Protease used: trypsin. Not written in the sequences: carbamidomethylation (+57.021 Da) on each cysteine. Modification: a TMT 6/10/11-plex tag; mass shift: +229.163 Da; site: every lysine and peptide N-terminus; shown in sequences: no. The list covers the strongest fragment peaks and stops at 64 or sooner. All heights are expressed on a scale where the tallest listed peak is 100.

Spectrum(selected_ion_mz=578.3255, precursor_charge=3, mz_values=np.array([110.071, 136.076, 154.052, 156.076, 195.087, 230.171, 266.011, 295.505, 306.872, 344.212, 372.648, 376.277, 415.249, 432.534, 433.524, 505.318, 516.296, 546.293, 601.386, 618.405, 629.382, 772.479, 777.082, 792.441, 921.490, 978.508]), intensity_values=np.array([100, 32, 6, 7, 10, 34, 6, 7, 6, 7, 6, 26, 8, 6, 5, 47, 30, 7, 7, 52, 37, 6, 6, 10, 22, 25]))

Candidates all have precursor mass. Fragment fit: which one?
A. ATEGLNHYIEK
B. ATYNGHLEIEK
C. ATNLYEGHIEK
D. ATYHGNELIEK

Best fit: C
The b and y ion matches total 3 for A, 3 for B, 8 for C and 4 for D.

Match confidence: 0.99
Ions assigned:
- immonium H, 110.071
- immonium Y, 136.076
- internal GH, 195.087
- intact tag, 230.171
- y1, 376.277
- y2, 505.318
- b3, 516.296
- a4, 601.386
- y3, 618.405
- b4, 629.382
- b5, 792.441
- b6, 921.490
- b7, 978.508